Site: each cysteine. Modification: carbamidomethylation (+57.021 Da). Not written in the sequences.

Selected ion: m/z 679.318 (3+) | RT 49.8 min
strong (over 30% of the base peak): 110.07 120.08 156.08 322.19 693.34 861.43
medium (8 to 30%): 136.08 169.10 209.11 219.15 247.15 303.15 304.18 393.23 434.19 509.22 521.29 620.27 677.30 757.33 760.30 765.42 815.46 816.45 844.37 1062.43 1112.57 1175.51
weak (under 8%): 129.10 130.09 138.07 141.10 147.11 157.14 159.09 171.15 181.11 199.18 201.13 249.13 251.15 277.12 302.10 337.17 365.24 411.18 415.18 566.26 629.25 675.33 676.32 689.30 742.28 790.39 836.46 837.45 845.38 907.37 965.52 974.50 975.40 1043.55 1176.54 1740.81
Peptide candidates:
- ALHAQGDPALSMSHWMFH, near certain
Formula: C91H130N26O24S2; Theoretical neutral mass: 2034.9193 Da; Cleavages seen: 14 of 17; Protein: Protein farnesyltransferase subunit beta (FNTB, P49356); Position in protein: 314-331; Measured neutral mass: 2034.932 Da; Residues the ladder does not order: A1-H3, G6-D7
Assigned peaks:
y1+: 156.08
y2+: 303.15
y3+: 434.19
y4+: 620.27
y5+: 757.33
y6+: 844.37
y7+: 975.40
y8+: 1062.43
y9+: 1175.51
b3+: 322.19
b4+: 393.23
b5+: 521.29
b7+: 693.34
b8+: 790.39
b9+: 861.43
b10+: 974.50
y1-H2O+: 138.07
b3-H2O+: 304.18
b7-H2O+: 675.33
b7-NH3+: 676.32
b11-H2O+: 1043.55
a2+: 157.14
a4+: 365.24
internal-PA-CO: 141.10
internal-PA: 169.10
internal-HA-CO: 181.11
internal-LS: 201.13
internal-HA: 209.11
internal-LH: 251.15
internal-HAQ: 337.17
internal-SHW: 411.18
imm H: 110.07
imm F: 120.08
imm W: 159.09

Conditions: This sample is of Homo sapiens origin. Which fragmentation method? HCD.